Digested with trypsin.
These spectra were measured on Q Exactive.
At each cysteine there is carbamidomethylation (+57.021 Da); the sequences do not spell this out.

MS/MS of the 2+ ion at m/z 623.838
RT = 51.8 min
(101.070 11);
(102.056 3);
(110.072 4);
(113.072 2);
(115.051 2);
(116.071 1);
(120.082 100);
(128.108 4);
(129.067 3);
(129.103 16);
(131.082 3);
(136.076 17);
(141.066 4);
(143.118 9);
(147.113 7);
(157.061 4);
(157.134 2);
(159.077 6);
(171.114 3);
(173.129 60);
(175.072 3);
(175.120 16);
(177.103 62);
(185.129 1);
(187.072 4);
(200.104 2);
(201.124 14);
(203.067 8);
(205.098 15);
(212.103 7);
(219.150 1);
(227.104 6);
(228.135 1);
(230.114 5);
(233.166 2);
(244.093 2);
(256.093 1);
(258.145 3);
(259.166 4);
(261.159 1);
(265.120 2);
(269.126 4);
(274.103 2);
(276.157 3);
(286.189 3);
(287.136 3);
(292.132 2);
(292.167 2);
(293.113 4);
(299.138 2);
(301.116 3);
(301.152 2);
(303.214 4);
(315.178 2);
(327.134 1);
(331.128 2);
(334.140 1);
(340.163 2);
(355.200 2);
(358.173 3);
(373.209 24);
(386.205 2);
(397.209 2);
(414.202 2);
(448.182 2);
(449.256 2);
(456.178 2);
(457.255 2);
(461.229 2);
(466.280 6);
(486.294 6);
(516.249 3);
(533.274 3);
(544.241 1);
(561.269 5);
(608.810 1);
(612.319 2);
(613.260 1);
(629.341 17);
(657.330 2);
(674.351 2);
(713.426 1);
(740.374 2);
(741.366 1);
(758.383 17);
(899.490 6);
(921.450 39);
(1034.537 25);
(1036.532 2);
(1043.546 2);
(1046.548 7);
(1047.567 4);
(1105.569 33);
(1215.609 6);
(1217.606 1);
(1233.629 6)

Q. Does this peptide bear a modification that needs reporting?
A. No, nothing to report.

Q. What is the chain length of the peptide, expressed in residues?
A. The peptide is 11 residues long.

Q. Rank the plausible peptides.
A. TVFGENILPEK
Est. probability: 99%

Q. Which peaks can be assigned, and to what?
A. immonium E (102.06), immonium F (120.08), y1-H2O (129.10), y1 (147.11), a2 (173.13), b2 (201.12), y2-H2O (258.15), y2 (276.16), GEN internal (301.12), FGE internal (334.14), y3-H2O (355.20), y3 (373.21), GENI internal (414.20), FGEN internal (448.18), y4 (486.29), b5-H2O (516.25), y6 (713.43), y8 (899.49), y9 (1046.55)
Probable co-eluting peptide: GFSDAGTQALYEYYKR (3+), giving y1 (175.12), b2 (205.10), b3 (292.13), y2 (303.21), y3 (466.28), y4 (629.34), y5 (758.38), y6 (921.45), y7 (1034.54), y8 (1105.57), y9 (1233.63)